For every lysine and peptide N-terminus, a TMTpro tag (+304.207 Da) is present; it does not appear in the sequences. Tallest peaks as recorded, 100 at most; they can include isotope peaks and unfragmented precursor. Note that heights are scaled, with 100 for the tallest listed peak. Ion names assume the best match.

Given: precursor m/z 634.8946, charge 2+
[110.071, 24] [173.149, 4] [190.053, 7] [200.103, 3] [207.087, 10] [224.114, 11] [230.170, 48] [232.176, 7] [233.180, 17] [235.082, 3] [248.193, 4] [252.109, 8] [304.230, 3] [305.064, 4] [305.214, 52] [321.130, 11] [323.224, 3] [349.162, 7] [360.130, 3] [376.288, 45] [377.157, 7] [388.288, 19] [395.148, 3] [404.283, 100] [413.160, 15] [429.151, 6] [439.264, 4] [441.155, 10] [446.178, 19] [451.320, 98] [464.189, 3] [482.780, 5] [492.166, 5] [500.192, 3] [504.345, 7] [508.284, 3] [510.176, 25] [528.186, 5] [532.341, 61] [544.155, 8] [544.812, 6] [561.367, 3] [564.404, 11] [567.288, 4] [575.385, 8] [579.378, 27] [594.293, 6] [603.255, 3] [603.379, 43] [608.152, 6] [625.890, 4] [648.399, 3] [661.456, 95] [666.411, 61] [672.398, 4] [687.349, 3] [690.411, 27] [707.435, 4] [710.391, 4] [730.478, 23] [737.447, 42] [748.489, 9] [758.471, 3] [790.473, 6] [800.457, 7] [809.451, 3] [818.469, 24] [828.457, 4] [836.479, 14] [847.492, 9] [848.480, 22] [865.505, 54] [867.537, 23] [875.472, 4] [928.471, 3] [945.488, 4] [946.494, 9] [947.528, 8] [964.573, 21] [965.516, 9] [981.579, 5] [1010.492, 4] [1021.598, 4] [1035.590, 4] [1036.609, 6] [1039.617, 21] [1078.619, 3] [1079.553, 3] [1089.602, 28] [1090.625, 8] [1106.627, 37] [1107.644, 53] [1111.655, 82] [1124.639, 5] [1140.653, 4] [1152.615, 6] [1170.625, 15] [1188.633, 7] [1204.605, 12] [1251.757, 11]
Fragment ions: 305.21 -> tag ion | 451.32 -> y1 | 504.35 -> a3 | 532.34 -> b3 | 561.37 -> y2-H2O | 575.39 -> a4 | 579.38 -> y2 | 603.38 -> b4 | 625.89 -> p-H2O 2+ | 648.40 -> y3-H2O | 666.41 -> y3 | 672.40 -> b5-H2O | 690.41 -> b5 | 737.45 -> y4 | 790.47 -> a6 | 800.46 -> b6-H2O | 818.47 -> b6
Match: GLGASQK (confidence 0.75)

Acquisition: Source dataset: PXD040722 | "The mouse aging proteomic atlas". The biological material was derived from Mus musculus. Sample details: strain: C57BL/6J; genotype: wild type; mixed in run: ages 6, 15, 24 and 30 months. The sample was digested using trypsin. Measured on Orbitrap Fusion Lumos.